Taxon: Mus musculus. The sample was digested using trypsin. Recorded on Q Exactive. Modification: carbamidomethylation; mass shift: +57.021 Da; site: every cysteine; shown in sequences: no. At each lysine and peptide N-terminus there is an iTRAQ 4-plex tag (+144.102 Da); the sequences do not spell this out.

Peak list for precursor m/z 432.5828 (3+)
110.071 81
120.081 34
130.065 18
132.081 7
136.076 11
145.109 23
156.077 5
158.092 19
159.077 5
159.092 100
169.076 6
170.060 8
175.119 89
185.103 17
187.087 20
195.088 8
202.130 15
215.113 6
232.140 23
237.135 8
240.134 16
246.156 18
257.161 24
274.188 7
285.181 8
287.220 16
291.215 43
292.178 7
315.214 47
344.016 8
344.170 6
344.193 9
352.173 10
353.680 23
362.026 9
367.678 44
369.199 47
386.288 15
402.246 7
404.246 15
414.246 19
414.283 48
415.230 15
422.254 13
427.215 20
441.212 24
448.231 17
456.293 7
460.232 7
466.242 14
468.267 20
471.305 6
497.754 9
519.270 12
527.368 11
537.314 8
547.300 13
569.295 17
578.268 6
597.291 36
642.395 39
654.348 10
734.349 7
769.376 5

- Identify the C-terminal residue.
  Arginine, i.e. R.

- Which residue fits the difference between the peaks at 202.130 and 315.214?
  Spacing 113.084 -> leucine or isoleucine (L/I), residue mass 113.084.

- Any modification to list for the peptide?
  None to report.

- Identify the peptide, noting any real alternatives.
  GLVLDWVHGR
Est. probability: 0.99

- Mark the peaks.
  Imm-H 110.07; intact tag 145.11; y(1)-NH3 158.09; Imm-W 159.09; y(1) 175.12; y(3)++ 185.10; int HG 195.09; b(1) 202.13; y(2)-NH3 215.11; y(2) 232.14; int VH 237.14; a(2) 287.22; b(2) 315.21; y(3)-NH3 352.17; y(3) 369.20; a(3) 386.29; b(3) 414.28; y(4) 468.27; b(4) 527.37; b(5) 642.40; y(5) 654.35; y(6) 769.38

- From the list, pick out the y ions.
  y1, y2, y3, y4, y5 and y6.

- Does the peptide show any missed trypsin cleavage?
  None were missed.